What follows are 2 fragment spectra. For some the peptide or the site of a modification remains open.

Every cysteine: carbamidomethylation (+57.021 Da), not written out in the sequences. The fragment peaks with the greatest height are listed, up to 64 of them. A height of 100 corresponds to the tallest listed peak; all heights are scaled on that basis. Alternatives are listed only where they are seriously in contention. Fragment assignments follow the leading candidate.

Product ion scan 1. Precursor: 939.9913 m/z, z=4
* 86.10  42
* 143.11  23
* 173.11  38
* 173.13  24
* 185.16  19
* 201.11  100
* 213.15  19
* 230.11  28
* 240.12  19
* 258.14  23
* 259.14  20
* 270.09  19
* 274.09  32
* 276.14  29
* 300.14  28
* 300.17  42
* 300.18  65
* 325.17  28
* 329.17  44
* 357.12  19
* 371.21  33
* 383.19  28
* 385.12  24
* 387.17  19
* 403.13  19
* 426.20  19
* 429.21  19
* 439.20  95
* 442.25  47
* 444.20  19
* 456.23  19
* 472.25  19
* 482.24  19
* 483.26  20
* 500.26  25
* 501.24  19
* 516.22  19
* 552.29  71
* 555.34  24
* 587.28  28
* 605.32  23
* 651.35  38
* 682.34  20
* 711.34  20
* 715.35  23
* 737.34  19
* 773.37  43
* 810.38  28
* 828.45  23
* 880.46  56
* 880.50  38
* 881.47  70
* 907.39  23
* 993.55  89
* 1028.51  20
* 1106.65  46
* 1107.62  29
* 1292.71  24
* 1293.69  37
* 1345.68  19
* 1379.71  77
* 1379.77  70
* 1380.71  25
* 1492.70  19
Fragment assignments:
- 1379.71: y12
- 552.29: y4
- 86.10: L/I immonium
- 173.11: b3++
- 274.09: b2
- 276.14: y2
- 325.17: y5++
- 587.28: b5
- 258.14: y2-H2O
- 456.23: b4-NH3
- 387.17: y3-H2O
Putative IDs:
  SWAKNPHIVHALGNLLLISKNANSSLSNKPFEEK | 0.30

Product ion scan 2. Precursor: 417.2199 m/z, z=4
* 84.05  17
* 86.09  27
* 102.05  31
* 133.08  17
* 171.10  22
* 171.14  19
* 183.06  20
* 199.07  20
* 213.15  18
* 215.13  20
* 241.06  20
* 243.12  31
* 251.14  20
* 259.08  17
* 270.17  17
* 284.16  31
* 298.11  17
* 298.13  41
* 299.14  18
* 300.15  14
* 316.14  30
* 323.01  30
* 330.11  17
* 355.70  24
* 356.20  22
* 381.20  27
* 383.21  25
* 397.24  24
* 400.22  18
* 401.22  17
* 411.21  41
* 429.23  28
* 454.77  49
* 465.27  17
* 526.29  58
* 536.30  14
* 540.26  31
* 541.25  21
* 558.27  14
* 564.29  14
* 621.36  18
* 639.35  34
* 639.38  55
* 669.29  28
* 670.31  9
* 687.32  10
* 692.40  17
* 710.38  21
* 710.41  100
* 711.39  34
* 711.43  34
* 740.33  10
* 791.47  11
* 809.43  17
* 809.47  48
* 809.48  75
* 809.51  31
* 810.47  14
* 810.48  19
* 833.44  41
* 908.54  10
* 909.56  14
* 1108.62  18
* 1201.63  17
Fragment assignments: none
Putative IDs: not identified

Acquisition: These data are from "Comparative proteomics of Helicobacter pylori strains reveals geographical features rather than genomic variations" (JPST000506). Sample details: organism: Helicobacter pylori. Proteolysis: trypsin. Fragment m/z values are accurate only to about 0.5.